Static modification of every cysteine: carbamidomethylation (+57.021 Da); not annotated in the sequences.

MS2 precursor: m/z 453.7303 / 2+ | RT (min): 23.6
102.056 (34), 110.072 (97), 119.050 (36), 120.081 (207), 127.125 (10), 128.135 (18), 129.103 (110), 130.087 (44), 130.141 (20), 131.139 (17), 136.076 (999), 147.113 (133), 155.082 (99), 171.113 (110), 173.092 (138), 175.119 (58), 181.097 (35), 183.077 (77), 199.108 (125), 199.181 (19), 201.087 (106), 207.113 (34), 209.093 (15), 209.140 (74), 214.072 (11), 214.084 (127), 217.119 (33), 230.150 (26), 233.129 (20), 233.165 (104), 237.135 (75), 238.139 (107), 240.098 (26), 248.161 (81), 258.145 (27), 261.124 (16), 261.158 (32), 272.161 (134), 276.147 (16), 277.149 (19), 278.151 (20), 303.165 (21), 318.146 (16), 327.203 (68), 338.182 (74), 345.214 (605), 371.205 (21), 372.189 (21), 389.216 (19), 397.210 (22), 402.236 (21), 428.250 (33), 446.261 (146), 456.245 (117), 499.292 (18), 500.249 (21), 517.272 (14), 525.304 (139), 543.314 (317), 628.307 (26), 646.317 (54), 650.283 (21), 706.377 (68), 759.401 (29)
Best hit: EAYPTPTK [0.99]
Molecular formula: C41H63N9O14
Theoretical neutral mass: 905.4494 Da
Precursor mass error: -3.7 ppm
Matched intensity: 67%
Bond coverage: 6 of 7
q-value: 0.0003
Protein match: Oxysterol-binding protein-related protein 8 (OSBPL8, Q9BZF1)
Taxon: Homo sapiens
Measured neutral mass: 905.446 Da
Explained peaks: y1 (147.113), y2 (248.161), y3 (345.214), y4 (446.261), y5 (543.314), y5(2+) (272.161), y6 (706.377), b2 (201.087), y1-H2O (129.103), y1-NH3 (130.087), y2-H2O (230.150), y3-H2O (327.203), y4-H2O (428.250), y5-H2O (525.304), y7-H2O (759.401), b2-H2O (183.077), a1 (102.056), a2 (173.092), int(PT-CO) (171.113), int(PT-H2O) (181.097), int(PT) (199.108), int(YP-CO) (233.129), int(YP) (261.124), int(PTPT) (397.210), imm. Y (136.076)

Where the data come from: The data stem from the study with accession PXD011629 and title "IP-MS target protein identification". Conditions of this sample: material: SDS-PAGE gel band of immunoprecipitate; treatment: immunoprecipitation with monoclonal antibody; extract: antibody pull-down, in-gel digest. Proteolysis: trypsin. Ions fragmented via HCD.